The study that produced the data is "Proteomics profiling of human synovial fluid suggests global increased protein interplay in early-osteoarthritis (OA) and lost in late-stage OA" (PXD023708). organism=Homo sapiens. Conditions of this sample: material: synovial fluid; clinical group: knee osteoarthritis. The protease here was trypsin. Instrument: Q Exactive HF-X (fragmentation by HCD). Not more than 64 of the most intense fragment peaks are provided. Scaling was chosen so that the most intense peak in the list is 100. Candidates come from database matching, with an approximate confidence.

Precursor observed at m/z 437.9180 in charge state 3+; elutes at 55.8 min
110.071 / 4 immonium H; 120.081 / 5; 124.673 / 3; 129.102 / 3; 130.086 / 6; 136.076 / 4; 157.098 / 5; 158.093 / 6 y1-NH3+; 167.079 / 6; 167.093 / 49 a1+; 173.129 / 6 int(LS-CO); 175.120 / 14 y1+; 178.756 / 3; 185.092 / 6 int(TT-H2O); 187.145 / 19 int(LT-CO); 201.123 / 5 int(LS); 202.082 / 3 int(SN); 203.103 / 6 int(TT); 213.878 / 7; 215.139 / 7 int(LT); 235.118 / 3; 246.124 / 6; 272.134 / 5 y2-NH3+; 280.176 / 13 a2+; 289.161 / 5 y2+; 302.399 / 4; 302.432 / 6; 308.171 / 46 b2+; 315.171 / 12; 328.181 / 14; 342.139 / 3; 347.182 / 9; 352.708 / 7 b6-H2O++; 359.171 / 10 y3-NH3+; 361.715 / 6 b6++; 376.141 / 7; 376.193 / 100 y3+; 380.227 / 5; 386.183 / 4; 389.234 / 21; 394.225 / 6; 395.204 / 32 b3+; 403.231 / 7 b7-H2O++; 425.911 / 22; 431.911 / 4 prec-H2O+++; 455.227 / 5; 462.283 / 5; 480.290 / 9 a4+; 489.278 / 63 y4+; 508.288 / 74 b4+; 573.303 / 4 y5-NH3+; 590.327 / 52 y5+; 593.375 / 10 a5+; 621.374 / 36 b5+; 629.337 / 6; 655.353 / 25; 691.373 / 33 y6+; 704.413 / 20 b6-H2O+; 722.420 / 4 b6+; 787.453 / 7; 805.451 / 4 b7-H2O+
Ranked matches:
1. H(cam)LSLLTTLSNR	0.70
Neutral mass: 1310.732 Da